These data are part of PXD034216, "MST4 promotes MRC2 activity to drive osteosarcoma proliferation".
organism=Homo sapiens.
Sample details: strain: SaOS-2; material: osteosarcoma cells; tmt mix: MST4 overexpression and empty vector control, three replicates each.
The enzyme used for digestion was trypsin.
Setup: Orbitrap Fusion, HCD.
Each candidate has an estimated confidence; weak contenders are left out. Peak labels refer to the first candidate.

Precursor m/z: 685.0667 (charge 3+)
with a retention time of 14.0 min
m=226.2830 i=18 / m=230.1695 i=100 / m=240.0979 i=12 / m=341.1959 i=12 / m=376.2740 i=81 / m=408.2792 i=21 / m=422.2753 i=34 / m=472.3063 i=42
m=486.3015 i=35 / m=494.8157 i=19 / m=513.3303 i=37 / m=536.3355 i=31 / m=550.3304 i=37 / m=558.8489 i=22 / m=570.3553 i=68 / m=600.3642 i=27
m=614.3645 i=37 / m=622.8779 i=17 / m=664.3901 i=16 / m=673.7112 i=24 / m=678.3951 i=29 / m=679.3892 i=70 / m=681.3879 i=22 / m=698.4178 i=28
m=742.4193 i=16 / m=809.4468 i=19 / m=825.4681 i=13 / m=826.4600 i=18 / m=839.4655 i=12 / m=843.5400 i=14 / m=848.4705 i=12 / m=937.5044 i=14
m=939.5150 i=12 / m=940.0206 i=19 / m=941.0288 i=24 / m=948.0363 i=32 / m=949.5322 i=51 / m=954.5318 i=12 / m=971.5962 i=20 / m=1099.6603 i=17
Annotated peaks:
| m/z | ion |
|---|---|
| 376.2740 | y1+ |
| 513.3303 | y2+ |
| 570.3553 | y3+ |
| 698.4178 | y4+ |
| 826.4600 | y5+ |
| 954.5318 | y6+ |
| 843.5400 | b3+ |
| 422.2753 | b3++ |
| 971.5962 | b4+ |
| 486.3015 | b4++ |
| 1099.6603 | b5+ |
| 550.3304 | b5++ |
| 614.3645 | b6++ |
| 678.3951 | b7++ |
| 742.4193 | b8++ |
| 839.4655 | b10++ |
| 681.3879 | y4-NH3+ |
| 341.1959 | y4-NH3++ |
| 809.4468 | y5-NH3+ |
| 937.5044 | y6-NH3+ |
| 679.3892 | precursor-NH3+++ |
| 230.1695 | whole tag |
Putative peptide: (+229.16)-K(+229.16)QQQQQQQGHK(+229.16)
Confidence in the match: 0.99
Mods: a TMT 6/10/11-plex tag on the N-terminus, a TMT 6/10/11-plex tag on K1 and a TMT 6/10/11-plex tag on K11; Molecular formula: C79[13C]12H152N25[15N]3O25; Theoretical neutral mass: 2052.1797 Da; Mass error: -0.7 ppm; Backbone bonds with an ion: 8 of 10; Protein: Nucleobindin-1 (NUCB1, Q02818); Precursor neutral mass: 2052.178 Da; Stretches of unproven order: K1-Q3